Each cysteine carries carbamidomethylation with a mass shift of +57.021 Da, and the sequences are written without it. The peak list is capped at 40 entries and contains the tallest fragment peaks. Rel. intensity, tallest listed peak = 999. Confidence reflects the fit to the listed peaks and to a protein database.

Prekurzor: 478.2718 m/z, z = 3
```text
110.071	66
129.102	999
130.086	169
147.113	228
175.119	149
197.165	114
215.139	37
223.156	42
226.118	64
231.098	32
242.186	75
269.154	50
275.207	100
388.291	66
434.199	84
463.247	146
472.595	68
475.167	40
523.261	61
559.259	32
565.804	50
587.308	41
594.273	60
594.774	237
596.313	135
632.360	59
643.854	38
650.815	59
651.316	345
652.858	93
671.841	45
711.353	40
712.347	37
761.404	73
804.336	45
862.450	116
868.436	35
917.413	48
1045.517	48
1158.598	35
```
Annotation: [(129.102, "y1-H2O"), (130.086, "y1-NH3"), (147.113, "y1"), (242.186, "b2"), (275.207, "y2"), (388.291, "y3"), (472.595, "parent-NH3+++"), (475.167, "internal TEED"), (523.261, "b9++"), (587.308, "y10-H2O++"), (596.313, "y10++"), (632.360, "y5"), (643.854, "b11++"), (652.858, "y11++"), (761.404, "y6"), (862.450, "y7"), (1045.517, "b9"), (1158.598, "b10")]
Putative IDs:
1) KLSNKTEEDIKK: 99%
Theoretical neutral mass: 1431.7933 Da
Mass error: +0.2 ppm
Taxon: Homo sapiens

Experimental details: Origin (species): Homo sapiens. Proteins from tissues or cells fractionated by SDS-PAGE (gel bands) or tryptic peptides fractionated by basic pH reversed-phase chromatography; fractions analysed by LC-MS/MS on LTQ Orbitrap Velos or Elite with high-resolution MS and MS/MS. Recorded for this sample: clinical group: histologically normal; time: adult; material: frontal cortex; extract: basic reversed-phase peptide fractionation; method: basic reversed-phase fractionation, LTQ Orbitrap Elite; fraction: 03. The spectra were recorded with HCD fragmentation.